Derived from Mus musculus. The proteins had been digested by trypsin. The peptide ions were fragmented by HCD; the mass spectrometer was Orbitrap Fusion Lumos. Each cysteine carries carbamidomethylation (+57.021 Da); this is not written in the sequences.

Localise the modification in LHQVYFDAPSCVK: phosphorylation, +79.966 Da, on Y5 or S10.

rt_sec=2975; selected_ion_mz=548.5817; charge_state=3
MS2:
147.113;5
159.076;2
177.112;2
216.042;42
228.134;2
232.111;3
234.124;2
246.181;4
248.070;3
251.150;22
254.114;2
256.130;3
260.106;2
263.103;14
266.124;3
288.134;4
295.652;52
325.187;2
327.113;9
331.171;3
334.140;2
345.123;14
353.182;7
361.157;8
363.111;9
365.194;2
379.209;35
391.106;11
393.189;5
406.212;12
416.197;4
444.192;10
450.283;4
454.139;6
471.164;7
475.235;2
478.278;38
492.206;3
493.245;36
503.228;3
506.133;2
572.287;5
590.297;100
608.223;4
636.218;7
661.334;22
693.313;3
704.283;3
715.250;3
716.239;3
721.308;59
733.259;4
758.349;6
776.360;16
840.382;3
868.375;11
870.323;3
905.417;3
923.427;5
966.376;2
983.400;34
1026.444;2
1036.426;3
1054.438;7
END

Agreement with y5^2 at 295.652, y5 at 590.297 and b5 at 721.308 is found for Y5 but not for S10. Y5 bears the modification, and the peptide is LHQVY[+79.9663]FDAPSCVK.

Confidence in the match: secure, 99%
Fragment ions: y5 = 590.297, b5 = 721.308, y5^2 = 295.652, imm Y(ph) = 216.042, b4 = 478.278, y4 = 493.245, b3 = 379.209, b7 = 983.400, b2 = 251.150, y6 = 661.334, y7 = 776.360, internal-FD = 263.103, internal-PSC = 345.123, y3 = 406.212, b6 = 868.375, internal-Y[+79.9663]F = 391.106, internal-PSCV = 444.192, internal-PSC-18 = 327.113, internal-Y[+79.9663]F-28 = 363.111, b5^2 = 361.157, b8 = 1054.438, internal-QVY[+79.9663] = 471.164, y7-18 = 758.349, y5-18 = 572.287, y8 = 923.427, y1 = 147.113, y2 = 246.181, internal-HQVY[+79.9663] = 608.223, a4 = 450.283, y8-18 = 905.417, b5-17 = 704.283, internal-SC = 248.070, y6^2 = 331.171, a5 = 693.313, internal-HQ = 266.124, internal-CV-28 = 232.111, internal-APS = 256.130, b8-18 = 1036.426, a6 = 840.382, b7^2 = 492.206, internal-Y[+79.9663]FD = 506.133, a8 = 1026.444, b7-17 = 966.376, internal-CV = 260.106, internal-QV = 228.134, internal-HQV = 365.194, internal-FDA = 334.140, y4-18 = 475.235